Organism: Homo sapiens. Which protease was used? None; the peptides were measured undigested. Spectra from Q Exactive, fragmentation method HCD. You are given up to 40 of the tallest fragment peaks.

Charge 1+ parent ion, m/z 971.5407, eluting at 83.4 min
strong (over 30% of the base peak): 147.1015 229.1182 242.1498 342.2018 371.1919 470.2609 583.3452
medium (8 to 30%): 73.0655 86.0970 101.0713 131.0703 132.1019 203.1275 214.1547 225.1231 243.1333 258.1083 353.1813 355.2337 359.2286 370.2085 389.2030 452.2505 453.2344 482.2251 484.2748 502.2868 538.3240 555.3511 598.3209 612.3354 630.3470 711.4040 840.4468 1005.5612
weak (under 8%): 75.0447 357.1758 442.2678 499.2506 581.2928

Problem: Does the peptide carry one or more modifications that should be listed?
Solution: Negative.

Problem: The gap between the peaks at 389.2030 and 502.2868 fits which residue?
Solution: Here the gap is 113.0838, a match for leucine or isoleucine (L/I) with its residue mass of 113.0841.

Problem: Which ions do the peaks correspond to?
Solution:
| m/z | ion |
|---|---|
| 132.1019 | y1 +L |
| 389.2030 | y3 +QE |
| 502.2868 | y4 +I |
| 630.3470 | y5 +Q |
| 229.1182 | b2 +VE |
| 342.2018 | b3 +I |
| 470.2609 | b4 +Q |
| 583.3452 | b5 +I |
| 711.4040 | b6 +Q |
| 840.4468 | b7 +E |
| 243.1333 | y2-H2O |
| 371.1919 | y3-H2O |
| 484.2748 | y4-H2O |
| 612.3354 | y5-H2O |
| 452.2505 | b4-H2O |
| 453.2344 | b4-NH3 |
| 442.2678 | a4 |
| 555.3511 | a5 |
| 214.1547 | internal IQ-CO |
| 242.1498 | internal IQ |
| 258.1083 | internal QE |
| 355.2337 | internal IQI |
| 370.2085 | internal QIQ |
| 499.2506 | internal QIQE |
| 86.0970 | Imm-L/I |
| 101.0713 | Imm-Q |

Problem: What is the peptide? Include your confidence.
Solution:
#1 VEIQIQEL	0.99

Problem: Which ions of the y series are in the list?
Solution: y1, y3, y4 and y5.

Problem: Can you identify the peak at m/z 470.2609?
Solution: The ion observed at m/z 470.2609 is b4. It represents the first 4 residues (VEIQ), charge 1+.

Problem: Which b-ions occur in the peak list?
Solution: b2, b3, b4, b5, b6 and b7.